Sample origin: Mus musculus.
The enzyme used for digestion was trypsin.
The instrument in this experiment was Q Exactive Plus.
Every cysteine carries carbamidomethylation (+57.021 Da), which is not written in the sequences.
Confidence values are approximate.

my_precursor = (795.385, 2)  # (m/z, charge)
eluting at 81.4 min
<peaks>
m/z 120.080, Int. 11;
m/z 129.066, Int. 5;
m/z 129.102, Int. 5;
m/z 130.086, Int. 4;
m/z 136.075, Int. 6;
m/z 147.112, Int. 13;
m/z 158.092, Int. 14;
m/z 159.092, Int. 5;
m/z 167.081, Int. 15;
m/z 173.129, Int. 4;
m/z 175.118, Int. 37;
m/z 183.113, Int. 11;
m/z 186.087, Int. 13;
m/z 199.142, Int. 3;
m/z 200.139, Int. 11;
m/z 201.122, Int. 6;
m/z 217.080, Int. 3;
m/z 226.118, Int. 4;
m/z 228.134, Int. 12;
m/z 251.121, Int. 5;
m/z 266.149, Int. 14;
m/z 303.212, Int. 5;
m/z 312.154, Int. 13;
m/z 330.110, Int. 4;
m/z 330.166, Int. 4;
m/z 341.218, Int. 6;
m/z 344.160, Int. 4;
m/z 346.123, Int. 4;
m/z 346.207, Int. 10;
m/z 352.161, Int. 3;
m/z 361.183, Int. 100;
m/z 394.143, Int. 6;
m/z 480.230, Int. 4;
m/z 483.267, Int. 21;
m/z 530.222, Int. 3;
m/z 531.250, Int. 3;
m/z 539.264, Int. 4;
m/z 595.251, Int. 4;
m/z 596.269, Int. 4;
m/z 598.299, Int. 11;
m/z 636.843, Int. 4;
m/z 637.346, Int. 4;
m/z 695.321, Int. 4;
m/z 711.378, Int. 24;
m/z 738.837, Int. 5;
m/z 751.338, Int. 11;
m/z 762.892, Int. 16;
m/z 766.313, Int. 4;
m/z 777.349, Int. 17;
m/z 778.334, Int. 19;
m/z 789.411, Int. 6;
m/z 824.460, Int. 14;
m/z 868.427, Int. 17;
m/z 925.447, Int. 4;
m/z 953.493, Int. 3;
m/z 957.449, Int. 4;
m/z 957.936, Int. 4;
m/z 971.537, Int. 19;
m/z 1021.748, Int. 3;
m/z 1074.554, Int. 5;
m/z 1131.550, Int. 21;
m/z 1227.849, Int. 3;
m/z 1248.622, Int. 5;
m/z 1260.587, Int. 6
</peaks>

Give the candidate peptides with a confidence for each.
LSEECFILDHGAAK (prob. 0.99)

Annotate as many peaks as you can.
147.112 y1, 346.207 y4, 483.267 y5, 598.299 y6, 711.378 y7, 824.460 y8, 971.537 y9, 1131.550 y10, 1260.587 y11, 695.321 y12(2+), 738.837 y13(2+), 201.122 b2, 330.166 b3, 766.313 b6, 129.102 y1-H2O, 130.086 y1-NH3, 200.139 y2-H2O, 183.113 b2-H2O, 312.154 b3-H2O, 173.129 a2, 346.123 SEE internal, 120.080 imm. F

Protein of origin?
Scinderin (Scin, Q60604), residues 278 to 291.

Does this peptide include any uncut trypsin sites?
Zero.

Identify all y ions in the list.
y1, y4, y5, y6, y7, y8, y9, y10, y11, y12 and y13.

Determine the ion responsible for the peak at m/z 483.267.
The ion y5 accounts for m/z 483.267: the last 5 residues (HGAAK), charge 1+.